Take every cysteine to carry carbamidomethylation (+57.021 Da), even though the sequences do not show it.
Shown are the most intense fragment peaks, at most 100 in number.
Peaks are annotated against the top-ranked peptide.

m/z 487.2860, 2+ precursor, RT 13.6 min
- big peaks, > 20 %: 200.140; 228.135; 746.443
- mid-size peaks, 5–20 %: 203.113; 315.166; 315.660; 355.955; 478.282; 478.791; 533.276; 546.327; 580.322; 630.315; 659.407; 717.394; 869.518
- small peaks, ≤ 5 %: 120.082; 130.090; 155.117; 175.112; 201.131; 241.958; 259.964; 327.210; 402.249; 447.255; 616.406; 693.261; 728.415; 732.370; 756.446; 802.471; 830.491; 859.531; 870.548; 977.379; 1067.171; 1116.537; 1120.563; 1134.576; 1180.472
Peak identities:
y4: 447.255
y5: 546.327
y6: 659.407
y7: 746.443
y8: 859.531
b2: 228.135
b3: 315.166
a2: 200.140
precursor-H2O(2+): 478.282
Best hit: NLSIVQATK
Probability: 0.99
Also possible: none found
Calculated mass: 972.5604 Da
Precursor mass error: -3.0 ppm
Intensity explained: 65%
Bonds covered: 5 of 8
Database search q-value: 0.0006
Neutral mass: 972.557 Da

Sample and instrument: Recorded for this sample: organism: Schwanniomyces etchellsii; strain: CECT 11406; material: yeast cells. Peptides were produced with trypsin as the protease. The peptides were measured on TripleTOF 6600+.